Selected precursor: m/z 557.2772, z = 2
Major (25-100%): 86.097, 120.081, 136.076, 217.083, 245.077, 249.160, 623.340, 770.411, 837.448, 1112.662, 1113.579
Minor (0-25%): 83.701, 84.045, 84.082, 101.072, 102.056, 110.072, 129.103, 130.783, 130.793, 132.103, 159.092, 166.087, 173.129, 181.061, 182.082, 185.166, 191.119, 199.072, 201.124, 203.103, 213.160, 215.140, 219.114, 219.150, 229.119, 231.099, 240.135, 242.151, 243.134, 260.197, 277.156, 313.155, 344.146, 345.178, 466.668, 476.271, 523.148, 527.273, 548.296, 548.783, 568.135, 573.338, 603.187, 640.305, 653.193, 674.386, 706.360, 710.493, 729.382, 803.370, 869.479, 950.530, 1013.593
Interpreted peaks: 132.103 [y1 +I], 260.197 [y2 +K], 476.271 [y4 +SE], 623.340 [y5 +F], 770.411 [y6 +F], 869.479 [y7 +V], 245.077 [b2 +DE], 344.146 [b3 +V], 217.083 [a2], 345.178 [SEK internal], 84.045 [imm. E-H2O], 84.082 [imm. K-NH3], 86.097 [imm. L/I], 102.056 [imm. E], 120.081 [imm. F]
Best hit: DEVFFSEKI (0.99)
Theoretical neutral mass: 1112.5390 Da | Error: +0.8 ppm | Share of listed intensity explained: 37% | Cleavages seen: 6 of 8 | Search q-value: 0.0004 | Source protein: Proteasome subunit alpha type-4 (PSMA4, P25789) | Residues: 57-65 | Precursor neutral mass: 1112.540 Da | Order not fixed by the main ion series: D1-E2, S6-E7

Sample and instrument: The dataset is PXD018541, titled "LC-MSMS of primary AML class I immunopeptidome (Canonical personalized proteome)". The sample was obtained from Homo sapiens. The sample: material: xenograft tumor from NSG mouse; clinical group: acute myeloid leukemia; extract: MHC class I peptides. The peptides were measured without protease digestion. Instrument for these spectra: Q Exactive HF.